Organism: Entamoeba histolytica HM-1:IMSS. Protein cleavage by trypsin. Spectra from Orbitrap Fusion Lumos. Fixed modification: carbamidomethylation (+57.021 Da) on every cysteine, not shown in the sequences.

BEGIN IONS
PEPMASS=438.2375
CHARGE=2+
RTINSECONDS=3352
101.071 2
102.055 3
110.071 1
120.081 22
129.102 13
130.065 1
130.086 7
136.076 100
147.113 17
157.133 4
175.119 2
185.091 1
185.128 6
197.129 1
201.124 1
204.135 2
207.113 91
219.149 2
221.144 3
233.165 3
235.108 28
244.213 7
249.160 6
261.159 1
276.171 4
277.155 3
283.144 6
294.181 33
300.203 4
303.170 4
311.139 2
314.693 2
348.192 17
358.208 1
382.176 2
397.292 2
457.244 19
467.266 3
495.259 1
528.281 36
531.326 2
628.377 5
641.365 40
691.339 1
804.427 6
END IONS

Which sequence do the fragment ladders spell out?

Precursor m/z = 438.2375, charge = 2+, neutral mass = 874.460 Da.

y ladder (C-terminus first), start = water + proton (19.018):
y1 147.113: +128.095 = K
y2 294.181: +147.068 = F
y3 457.244: +163.063 = Y
y4 528.281: +71.037 = A
y5 641.365: +113.084 = L/I
y6 804.427: +163.062 = Y
Delta (MH+ - last y): 71.04 = A

The b series goes from the N-terminus, and its starting value is a proton (1.007):
b2 235.108: +234.101 = a mass that would fit A + Y, or F + S, or H + P
b3 348.192: +113.084 = L/I

The spectrum is assigned to AYIAYFK, calculated mass 874.459 Da. The masses do not tell L from I, so that choice is not read from the ladders.

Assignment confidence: almost certain
Fragment matches:
120.081,imm. F
129.102,y1-H2O
130.086,y1-NH3
136.076,imm. Y
147.113,y1
157.133,int IA-CO
185.128,int IA
207.113,a2
235.108,b2
276.171,y2-H2O
277.155,y2-NH3
283.144,int YF-CO
294.181,y2
311.139,int YF
348.192,b3
382.176,int AYF
457.244,y3
495.259,int IAYF
528.281,y4
641.365,y5
804.427,y6